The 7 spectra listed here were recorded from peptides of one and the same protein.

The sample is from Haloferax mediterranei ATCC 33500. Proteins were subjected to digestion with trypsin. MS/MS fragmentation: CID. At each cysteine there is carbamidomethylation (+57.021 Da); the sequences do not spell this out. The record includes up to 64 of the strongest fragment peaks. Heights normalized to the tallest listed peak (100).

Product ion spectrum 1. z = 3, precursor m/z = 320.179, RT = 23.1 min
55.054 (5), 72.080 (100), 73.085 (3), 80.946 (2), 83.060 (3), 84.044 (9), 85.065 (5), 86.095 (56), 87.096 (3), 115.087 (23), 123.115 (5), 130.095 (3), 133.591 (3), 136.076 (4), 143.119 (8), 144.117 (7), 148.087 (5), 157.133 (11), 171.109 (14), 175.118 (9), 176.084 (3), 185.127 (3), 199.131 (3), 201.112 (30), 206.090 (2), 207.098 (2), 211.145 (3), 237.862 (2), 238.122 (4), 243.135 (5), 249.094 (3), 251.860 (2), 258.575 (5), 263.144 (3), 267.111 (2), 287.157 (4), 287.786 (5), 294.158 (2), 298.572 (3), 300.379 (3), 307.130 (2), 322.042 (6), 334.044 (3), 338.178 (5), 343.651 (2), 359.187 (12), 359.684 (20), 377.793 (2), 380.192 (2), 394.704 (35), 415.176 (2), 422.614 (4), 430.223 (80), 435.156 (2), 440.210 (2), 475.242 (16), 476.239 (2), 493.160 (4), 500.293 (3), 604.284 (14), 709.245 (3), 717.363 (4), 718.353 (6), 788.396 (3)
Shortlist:
1. VAALEHYR	fairly confident
Interpreted peaks: imm(V) = 72.080 | y7 2+ = 430.223 | imm(L/I) = 86.095 | y6 2+ = 394.704 | y3 = 475.242 | y4 = 604.284 | b2 = 171.109 | y5 2+ = 359.187 | internal AL-CO = 157.133 | imm(E-H2O) = 84.044 | y1 = 175.118 | a2 = 143.119 | y2 = 338.178 | internal LE = 243.135 | y5 = 717.363 | y3 2+ = 238.122 | imm(Y) = 136.076 | internal AL = 185.127 | y6 = 788.396 | internal LEH = 380.192

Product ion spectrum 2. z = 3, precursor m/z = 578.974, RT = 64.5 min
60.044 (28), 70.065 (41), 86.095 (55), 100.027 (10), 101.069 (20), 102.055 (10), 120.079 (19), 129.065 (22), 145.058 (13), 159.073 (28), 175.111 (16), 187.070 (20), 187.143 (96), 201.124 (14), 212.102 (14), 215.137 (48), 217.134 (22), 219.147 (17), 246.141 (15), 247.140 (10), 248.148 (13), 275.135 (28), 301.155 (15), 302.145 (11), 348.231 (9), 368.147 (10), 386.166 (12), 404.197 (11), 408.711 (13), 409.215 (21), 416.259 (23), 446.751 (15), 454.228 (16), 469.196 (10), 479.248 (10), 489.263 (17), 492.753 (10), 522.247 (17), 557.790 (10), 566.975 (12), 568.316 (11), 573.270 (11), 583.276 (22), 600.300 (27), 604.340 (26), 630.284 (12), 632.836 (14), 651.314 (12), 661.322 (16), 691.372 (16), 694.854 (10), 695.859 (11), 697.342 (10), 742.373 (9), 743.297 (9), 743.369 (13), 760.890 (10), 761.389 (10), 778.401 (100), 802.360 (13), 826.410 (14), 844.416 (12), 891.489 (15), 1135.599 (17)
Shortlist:
1. TIGEAQPFLSSSTLQR	confident
Interpreted peaks: y7 = 778.401 | a2 = 187.143 | imm(L/I) = 86.095 | b2 = 215.137 | imm(P) = 70.065 | imm(S) = 60.044 | b6 = 600.300 | y5 = 604.340 | y3 = 416.259 | b6-NH3 = 583.276 | internal GE = 187.070 | imm(F) = 120.079 | y10 = 1135.599 | y6 = 691.372 | b5-H2O = 454.228 | y8 = 891.489 | b8-H2O = 826.410 | internal LS = 201.124 | b8 = 844.416 | internal GEAQ = 386.166 | y10 2+ = 568.316 | b7 = 697.342 | y7-NH3 = 761.389 | imm(E) = 102.055 | y14 2+ = 760.890

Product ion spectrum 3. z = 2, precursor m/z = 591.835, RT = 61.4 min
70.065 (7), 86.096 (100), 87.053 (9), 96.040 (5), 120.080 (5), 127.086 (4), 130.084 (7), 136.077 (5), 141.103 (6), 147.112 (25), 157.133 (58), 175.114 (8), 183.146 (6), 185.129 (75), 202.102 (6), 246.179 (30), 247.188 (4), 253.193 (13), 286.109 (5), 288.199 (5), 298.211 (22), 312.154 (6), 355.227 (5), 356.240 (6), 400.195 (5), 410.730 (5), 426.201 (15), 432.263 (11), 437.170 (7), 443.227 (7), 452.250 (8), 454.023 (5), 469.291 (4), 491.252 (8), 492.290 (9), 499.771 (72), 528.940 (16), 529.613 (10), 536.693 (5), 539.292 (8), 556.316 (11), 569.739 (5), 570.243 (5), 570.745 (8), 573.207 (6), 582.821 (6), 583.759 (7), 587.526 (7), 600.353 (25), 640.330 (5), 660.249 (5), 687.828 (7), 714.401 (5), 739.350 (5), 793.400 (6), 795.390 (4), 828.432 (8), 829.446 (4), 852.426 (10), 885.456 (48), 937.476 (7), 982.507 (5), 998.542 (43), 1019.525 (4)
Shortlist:
1. ALLGNNPAWVK	confident
Interpreted peaks: imm(L/I) = 86.096 | b2 = 185.129 | y9 2+ = 499.771 | a2 = 157.133 | y8 = 885.456 | y9 = 998.542 | y2 = 246.179 | y1 = 147.112 | y5 = 600.353 | b3 = 298.211 | y3 = 432.263 | y10 2+ = 556.316 | imm(N) = 87.053 | y9-NH3 2+ = 491.252 | b5-NH3 = 452.250 | y7 = 828.432 | imm(P) = 70.065 | b9 = 937.476 | y1-NH3 = 130.084 | y8 2+ = 443.227 | precursor-H2O 2+ = 582.821 | y6 = 714.401 | b4 = 355.227 | b10-NH3 = 1019.525

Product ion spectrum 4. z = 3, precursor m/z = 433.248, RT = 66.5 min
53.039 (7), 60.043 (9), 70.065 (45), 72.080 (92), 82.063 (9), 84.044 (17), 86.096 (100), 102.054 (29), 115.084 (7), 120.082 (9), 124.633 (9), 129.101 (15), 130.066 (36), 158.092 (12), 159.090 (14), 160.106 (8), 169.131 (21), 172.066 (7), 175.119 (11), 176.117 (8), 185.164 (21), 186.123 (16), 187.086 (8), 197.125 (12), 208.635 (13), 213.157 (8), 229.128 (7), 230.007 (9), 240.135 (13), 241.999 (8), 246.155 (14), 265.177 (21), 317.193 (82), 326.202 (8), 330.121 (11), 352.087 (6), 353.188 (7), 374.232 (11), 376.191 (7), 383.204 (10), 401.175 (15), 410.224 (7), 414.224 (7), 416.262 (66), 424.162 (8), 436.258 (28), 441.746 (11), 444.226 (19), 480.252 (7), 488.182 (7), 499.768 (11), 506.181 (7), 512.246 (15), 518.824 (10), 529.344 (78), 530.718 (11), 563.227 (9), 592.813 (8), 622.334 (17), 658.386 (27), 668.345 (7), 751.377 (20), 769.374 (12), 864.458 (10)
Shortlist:
1. EKPVWELVAAR	confident
Interpreted peaks: imm(L/I) = 86.096 | imm(V) = 72.080 | y3 = 317.193 | y5 = 529.344 | y4 = 416.262 | imm(P) = 70.065 | a1 = 102.054 | b4-H2O = 436.258 | y6 = 658.386 | y5 2+ = 265.177 | b6-H2O = 751.377 | imm(E-H2O) = 84.044 | b5-H2O = 622.334 | internal PVWE = 512.246 | imm(W) = 159.090 | y2 = 246.155 | y4 2+ = 208.635 | b2-H2O = 240.135 | y1-NH3 = 158.092 | y1 = 175.119 | b7 2+ = 441.746 | internal PVW = 383.204 | b7-H2O = 864.458 | b6-H2O 2+ = 376.191 | y7-NH3 2+ = 414.224 | y2-NH3 = 229.128

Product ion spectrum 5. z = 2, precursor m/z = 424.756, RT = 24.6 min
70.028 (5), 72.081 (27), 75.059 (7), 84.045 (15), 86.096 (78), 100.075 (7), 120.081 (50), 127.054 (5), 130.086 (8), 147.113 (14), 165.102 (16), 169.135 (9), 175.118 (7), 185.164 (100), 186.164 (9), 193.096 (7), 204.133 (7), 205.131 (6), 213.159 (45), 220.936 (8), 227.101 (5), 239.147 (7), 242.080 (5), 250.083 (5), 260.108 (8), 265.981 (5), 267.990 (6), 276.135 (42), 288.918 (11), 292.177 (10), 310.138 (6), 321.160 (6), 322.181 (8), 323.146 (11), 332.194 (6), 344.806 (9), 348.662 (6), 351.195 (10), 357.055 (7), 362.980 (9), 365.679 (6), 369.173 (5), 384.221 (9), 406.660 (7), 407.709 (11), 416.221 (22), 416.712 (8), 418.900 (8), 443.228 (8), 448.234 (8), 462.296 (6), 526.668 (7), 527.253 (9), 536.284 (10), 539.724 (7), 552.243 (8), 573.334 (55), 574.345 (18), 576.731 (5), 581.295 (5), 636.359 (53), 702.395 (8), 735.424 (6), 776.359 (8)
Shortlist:
1. LVSSTTLK	fairly confident
Interpreted peaks: a2 = 185.164 | imm(L/I) = 86.096 | y6 = 636.359 | b2 = 213.159 | imm(V) = 72.081 | y1 = 147.113 | y1-NH3 = 130.086 | b7 = 702.395 | y7 = 735.424 | y4 = 462.296

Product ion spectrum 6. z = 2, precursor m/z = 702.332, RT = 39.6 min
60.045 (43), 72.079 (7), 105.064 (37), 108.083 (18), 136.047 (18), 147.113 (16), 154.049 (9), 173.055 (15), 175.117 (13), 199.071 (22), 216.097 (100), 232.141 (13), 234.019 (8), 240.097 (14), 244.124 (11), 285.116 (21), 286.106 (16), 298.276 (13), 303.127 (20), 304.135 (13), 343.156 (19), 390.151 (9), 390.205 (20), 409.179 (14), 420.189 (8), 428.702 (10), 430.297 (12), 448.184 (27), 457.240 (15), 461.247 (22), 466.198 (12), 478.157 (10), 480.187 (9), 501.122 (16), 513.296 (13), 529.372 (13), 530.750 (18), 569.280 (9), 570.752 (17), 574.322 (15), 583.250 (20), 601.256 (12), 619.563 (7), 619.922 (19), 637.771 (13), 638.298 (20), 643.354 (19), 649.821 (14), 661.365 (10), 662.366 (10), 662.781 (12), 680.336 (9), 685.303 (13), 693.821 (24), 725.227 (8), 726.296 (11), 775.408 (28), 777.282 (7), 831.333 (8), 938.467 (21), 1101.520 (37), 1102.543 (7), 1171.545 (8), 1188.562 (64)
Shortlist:
1. SQSYYNSIASAGR	confident
Interpreted peaks: b2 = 216.097 | y11 = 1188.562 | a1 = 60.045 | y10 = 1101.520 | y8 = 775.408 | b4-H2O = 448.184 | precursor-NH3 2+ = 693.821 | y5 = 461.247 | b2-NH3 = 199.071 | y9 = 938.467 | b3-H2O = 285.116 | b3 = 303.127 | y4 = 390.205 | y7-H2O = 643.354 | b3-NH3 = 286.106 | y6 = 574.322 | y12-H2O 2+ = 649.821 | y1 = 175.117 | y2 = 232.141 | b4 = 466.198 | y7 = 661.365 | y11-NH3 = 1171.545

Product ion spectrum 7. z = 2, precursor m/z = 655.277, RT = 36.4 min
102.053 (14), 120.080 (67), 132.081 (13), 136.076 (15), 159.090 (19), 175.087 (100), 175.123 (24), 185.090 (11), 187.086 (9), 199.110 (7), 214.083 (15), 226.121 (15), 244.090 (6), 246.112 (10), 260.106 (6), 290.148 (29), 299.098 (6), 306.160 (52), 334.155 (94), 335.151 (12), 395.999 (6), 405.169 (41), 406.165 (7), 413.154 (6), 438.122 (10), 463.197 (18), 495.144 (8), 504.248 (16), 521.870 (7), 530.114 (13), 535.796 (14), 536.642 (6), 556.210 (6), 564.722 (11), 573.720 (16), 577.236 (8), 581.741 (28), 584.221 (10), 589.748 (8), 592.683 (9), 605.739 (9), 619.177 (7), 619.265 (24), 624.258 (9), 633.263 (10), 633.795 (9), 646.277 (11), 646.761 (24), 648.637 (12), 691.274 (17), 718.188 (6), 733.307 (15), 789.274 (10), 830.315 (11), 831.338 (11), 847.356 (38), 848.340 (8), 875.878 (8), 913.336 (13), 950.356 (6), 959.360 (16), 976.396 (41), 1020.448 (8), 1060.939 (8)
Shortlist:
1. FWENNDVDDR	confident
Interpreted peaks: b2 = 334.155 | imm(F) = 120.080 | a2 = 306.160 | y3 = 405.169 | y8 = 976.396 | y7 = 847.356 | y2 = 290.148 | y9 2+ = 581.741 | precursor-NH3 2+ = 646.761 | y5 = 619.265 | imm(W) = 159.090 | b3 = 463.197 | b5 = 691.274 | y4 = 504.248 | y8-NH3 = 959.360 | y6 = 733.307 | y7-NH3 = 830.315 | precursor-H2O 2+ = 646.277 | b6-NH3 = 789.274 | b4 = 577.236 | internal EN = 244.090

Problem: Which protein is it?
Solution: dolichyl-phosphooligosaccharide-protein glycotransferase (stt3, I3R4Y8).

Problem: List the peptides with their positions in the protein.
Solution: EKPVWELVAAR (202-212), FWENNDVDDR (322-331), TIGEAQPFLSSSTLQR (377-392), LVSSTTLK (744-751), VAALEHYR (834-841), SQSYYNSIASAGR (853-865), ALLGNNPAWVK (873-883).

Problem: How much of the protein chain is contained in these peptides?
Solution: Together they cover 77 out of 1047 residues (7%).